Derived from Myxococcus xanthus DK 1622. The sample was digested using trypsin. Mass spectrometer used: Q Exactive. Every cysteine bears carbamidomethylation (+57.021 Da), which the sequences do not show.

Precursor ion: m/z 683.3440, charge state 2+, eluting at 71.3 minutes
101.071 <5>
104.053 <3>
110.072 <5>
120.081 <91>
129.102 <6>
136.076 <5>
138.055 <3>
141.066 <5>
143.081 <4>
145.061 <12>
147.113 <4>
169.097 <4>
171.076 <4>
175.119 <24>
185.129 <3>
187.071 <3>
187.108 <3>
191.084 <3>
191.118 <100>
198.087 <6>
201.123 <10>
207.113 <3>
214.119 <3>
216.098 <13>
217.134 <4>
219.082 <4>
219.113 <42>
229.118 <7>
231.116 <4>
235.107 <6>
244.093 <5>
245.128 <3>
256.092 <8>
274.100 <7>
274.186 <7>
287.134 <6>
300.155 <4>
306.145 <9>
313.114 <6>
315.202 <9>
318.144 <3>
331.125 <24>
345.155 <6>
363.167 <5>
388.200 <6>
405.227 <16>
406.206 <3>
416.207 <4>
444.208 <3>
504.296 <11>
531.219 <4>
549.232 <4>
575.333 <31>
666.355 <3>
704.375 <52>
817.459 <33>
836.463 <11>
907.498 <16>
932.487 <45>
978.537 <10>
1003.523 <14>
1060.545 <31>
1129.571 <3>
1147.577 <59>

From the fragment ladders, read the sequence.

The precursor has m/z 683.3440 and charge 2+, which gives a neutral mass of 1364.673 Da.

y ions in order from the C-terminus, measured from water plus a proton (19.018):
y1 175.119: +156.101 = R
y2 274.186: +99.067 = V
y3 405.227: +131.041 = M
y4 504.296: +99.069 = V
y5 575.333: +71.037 = A
y6 704.375: +129.042 = E
y7 817.459: +113.084 = L/I
y8 932.487: +115.028 = D
y9 1003.523: +71.036 = A
y10 1060.545: +57.022 = G
y11 1147.577: +87.032 = S
From the last y ion to the intact peptide (MH+): 218.10 = a gap (could be A + F, in either order)

The b-ion series, read from the N-terminus, with a start of 1.007 (one proton):
b2 219.113: +218.106 = a gap (could be A + F, in either order)
b3 306.145: +87.032 = S
b4 363.167: +57.022 = G
b? 549.232: +186.065 = a gap (could be W, or A + D, or E + G, in either order)

So far the sequence reads [gap 218.106]SGADLEAVMVR, with masses in place of the unread parts. L stands for leucine or isoleucine, which have the same mass.

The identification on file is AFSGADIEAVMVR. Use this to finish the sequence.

AF weighs 218.106, for the gap of 218.106.
Calculated mass 1364.676 Da; observed 1364.673 Da.

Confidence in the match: 99%
Peak annotations: 104.05 = immonium M, 120.08 = immonium F, 145.06 = internal SG, 175.12 = y1, 187.07 = internal AD, 191.12 = a2, 198.09 = internal SGA-H2O, 201.12 = internal DI-CO, 207.11 = internal FS-CO, 216.10 = internal SGA, 219.11 = b2, 229.12 = internal DI, 231.12 = internal VM, 235.11 = internal FS, 244.09 = internal GAD, 274.19 = y2, 300.16 = internal ADI, 306.15 = b3, 331.13 = internal SGAD, 345.16 = b4-H2O, 363.17 = b4, 388.20 = y3-NH3, 405.23 = y3, 504.30 = y4, 531.22 = b6-H2O, 549.23 = b6, 575.33 = y5, 704.38 = y6, 817.46 = y7, 932.49 = y8, 1003.52 = y9, 1060.55 = y10, 1129.57 = y11-H2O, 1147.58 = y11
Likely co-fragmented peptide: GTDLAAGLNYLTR (2+, m/z 682.86): 666.36 = y5, 836.46 = y7, 907.50 = y8, 978.54 = y9